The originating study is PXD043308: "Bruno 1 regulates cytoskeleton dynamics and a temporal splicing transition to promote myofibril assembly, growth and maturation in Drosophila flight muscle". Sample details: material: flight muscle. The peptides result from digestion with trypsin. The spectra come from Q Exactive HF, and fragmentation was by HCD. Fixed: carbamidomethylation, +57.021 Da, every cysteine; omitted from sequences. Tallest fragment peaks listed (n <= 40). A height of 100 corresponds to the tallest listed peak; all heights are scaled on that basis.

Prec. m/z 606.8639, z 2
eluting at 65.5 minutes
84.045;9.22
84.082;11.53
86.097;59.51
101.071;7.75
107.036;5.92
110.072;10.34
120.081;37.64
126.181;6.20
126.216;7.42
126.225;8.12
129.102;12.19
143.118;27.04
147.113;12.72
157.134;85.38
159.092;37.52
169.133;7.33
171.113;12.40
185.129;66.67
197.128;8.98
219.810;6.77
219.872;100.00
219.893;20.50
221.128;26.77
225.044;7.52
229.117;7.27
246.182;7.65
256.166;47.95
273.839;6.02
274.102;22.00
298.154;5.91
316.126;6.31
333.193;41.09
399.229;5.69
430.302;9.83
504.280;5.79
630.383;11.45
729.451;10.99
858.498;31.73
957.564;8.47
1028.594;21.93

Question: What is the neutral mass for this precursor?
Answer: That works out to 1211.713 Da: (m/z − 1.00728) × 2.

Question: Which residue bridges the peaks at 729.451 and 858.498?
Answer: Here the gap is 129.047, a match for glutamate (E) with its residue mass of 129.043.

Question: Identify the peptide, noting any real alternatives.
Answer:
1) AIAVEVAEALVK (prob. 0.99)

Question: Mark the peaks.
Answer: a2 (157.134), b2 (185.129), imm(L/I) (86.097), b3 (256.166), y8 (858.498), internal AV-28 (143.118), y10 (1028.594), y1 (147.113), internal AV (171.113), y1-18 (129.102), imm(K-17) (84.082), y6 (630.383), y7 (729.451), y4 (430.302), imm(E-18) (84.045), y9 (957.564), y2 (246.182), internal VE (229.117)

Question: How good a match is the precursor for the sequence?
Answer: From the calculated m/z, 606.8635, an error of +0.6 ppm follows.

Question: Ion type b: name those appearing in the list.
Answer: b2 and b3.

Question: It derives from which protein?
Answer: ATP synthase F(1) complex subunit delta, mitochondrial (ATPsyndelta, Q9W2X6), residues 143 to 154.